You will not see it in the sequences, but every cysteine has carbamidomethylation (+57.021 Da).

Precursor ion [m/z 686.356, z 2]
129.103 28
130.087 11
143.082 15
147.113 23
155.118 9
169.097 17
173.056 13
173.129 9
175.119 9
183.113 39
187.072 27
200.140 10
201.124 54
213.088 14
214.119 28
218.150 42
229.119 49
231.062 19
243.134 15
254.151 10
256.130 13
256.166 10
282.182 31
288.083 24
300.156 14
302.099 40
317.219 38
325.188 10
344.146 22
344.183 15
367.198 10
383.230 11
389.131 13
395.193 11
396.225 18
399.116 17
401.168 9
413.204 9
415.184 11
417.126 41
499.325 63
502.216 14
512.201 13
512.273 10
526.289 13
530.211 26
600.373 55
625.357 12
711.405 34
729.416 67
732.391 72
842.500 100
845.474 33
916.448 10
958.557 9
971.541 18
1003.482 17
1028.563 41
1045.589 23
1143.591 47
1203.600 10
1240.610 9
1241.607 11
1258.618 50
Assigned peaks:
* 147.113 = y1
* 1028.563 = y8
* 1143.591 = y9
* 1258.618 = y10
* 229.119 = b2
* 344.146 = b3
* 732.391 = b6
* 129.103 = y1-H2O
* 130.087 = y1-NH3
* 1045.589 = y9-H3PO4
* 1240.610 = y10-H2O
* 1241.607 = y10-NH3
* 201.124 = a2
Top candidate: IN(deam)N(deam)LFKVNLS(ph)K [very likely, 90%]
Modified residues: deamidation on N2, deamidation on N3 and phosphorylation on S10
Chemical formula: C59H99N14O21P
Monoisotopic mass: 1370.6847 Da
Bond coverage: 5 of 10
Precursor neutral mass: 1370.697 Da

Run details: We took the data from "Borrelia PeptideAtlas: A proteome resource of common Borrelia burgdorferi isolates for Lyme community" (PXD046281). The sample originates from Borreliella burgdorferi. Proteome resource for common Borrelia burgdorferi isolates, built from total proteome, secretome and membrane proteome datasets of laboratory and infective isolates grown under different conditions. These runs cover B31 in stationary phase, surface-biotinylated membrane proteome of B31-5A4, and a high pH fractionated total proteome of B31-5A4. Sample details: run type: fraction series; strain: B31-5A4; extract: total proteome, high pH reversed-phase fractionation; fraction: fraction 12.